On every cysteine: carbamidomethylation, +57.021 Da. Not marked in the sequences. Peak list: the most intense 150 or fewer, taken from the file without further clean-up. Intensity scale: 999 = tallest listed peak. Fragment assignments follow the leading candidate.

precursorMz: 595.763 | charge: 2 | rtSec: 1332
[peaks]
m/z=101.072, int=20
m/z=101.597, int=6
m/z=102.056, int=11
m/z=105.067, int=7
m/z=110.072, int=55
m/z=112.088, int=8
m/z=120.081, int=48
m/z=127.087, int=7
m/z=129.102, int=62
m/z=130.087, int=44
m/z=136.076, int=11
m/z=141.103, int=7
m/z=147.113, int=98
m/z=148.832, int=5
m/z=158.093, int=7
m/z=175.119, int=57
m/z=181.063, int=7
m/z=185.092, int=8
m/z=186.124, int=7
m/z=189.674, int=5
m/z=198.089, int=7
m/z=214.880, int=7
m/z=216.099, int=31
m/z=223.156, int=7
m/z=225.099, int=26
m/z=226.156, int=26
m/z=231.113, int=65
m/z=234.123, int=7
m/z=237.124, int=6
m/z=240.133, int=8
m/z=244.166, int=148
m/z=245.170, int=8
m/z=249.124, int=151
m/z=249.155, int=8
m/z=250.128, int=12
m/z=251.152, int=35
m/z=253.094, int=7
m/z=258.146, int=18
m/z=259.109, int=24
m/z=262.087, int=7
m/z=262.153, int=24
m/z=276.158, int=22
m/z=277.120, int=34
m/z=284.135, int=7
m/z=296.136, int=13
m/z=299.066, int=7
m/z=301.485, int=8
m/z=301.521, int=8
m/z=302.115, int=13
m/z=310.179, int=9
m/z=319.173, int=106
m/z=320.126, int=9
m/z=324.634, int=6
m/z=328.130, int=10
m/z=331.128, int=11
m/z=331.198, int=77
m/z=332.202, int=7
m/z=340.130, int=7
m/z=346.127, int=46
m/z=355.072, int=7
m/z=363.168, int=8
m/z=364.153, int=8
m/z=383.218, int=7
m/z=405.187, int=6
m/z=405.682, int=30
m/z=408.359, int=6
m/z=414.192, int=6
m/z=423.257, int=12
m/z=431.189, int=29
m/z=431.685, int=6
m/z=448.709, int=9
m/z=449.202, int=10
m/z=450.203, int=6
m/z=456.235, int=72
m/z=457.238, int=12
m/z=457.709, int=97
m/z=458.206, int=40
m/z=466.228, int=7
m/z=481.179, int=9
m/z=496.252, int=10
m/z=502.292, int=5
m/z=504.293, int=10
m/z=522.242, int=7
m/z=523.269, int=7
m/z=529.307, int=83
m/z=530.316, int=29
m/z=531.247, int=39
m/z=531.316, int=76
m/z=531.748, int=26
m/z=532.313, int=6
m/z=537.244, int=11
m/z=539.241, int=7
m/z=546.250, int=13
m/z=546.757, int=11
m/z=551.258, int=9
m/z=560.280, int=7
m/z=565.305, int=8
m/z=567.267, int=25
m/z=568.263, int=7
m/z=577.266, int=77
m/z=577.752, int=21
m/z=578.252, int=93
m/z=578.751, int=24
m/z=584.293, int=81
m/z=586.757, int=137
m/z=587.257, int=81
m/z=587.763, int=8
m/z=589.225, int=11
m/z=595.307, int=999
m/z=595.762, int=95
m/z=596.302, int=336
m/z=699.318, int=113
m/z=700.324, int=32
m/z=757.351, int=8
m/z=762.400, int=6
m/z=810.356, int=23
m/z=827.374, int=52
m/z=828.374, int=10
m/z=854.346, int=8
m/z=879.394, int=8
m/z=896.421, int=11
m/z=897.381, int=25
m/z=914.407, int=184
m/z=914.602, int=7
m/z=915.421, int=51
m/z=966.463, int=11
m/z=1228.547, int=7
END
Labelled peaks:
- y1 +R, 175.119
- y2 +S, 262.153
- y3 +G, 319.173
- y4 +H, 456.235
- y5 +Q, 584.293
- y6 +D, 699.318
- y7 +Q, 827.374
- y7(2+), 414.192
- y8 +S, 914.407
- y8(2+), 457.709
- y9(2+) +F, 531.247
- b2 +EF, 277.120
- b3 +S, 364.153
- y1-NH3, 158.093
- y5-NH3, 567.267
- y5-NH3(2+), 284.135
- y7-NH3, 810.356
- y7-H2O(2+), 405.187
- y7-NH3(2+), 405.682
- y8-NH3, 897.381
- y8-H2O(2+), 448.709
- y8-NH3(2+), 449.202
- y9-H2O(2+), 522.242
- b2-H2O, 259.109
- b5-H2O, 589.225
- b7-H2O, 854.346
- a1, 102.056
- a2, 249.124
- p-H2O(2+), 586.757
- p(2+), 595.762
- int SQ-H2O, 198.089
- int SQ, 216.099
- int SQD, 331.128
- int FSQ, 363.168
- immonium Q, 101.072
- immonium H, 110.072
- immonium R-NH3, 112.088
- immonium F, 120.081
- a2 isotope, 250.128
- y4 isotope, 457.238
- y8(2+) isotope, 458.206
- y9(2+) isotope, 531.748
- p-H2O(2+) isotope, 587.257
- p-H2O(2+) 2nd isotope, 587.763
- y6 isotope, 700.324
- y7 isotope, 828.374
Best hit: EFSQDQHGSR - 99%
Formula: C48H71N17O19
Explained intensity: 39%
Measured neutral mass: 1189.511 Da
Residues the ladder does not order: none

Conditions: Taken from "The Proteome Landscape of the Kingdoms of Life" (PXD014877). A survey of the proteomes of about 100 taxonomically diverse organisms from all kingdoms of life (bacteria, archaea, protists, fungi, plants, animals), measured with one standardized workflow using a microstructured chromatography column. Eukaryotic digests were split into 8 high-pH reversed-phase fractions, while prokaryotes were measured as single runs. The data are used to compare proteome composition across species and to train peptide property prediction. Sample details: organism: Gallus gallus; fraction: high-pH fraction 7. The protease here was trypsin. Instrument used: Q Exactive. Fragmentation used: HCD.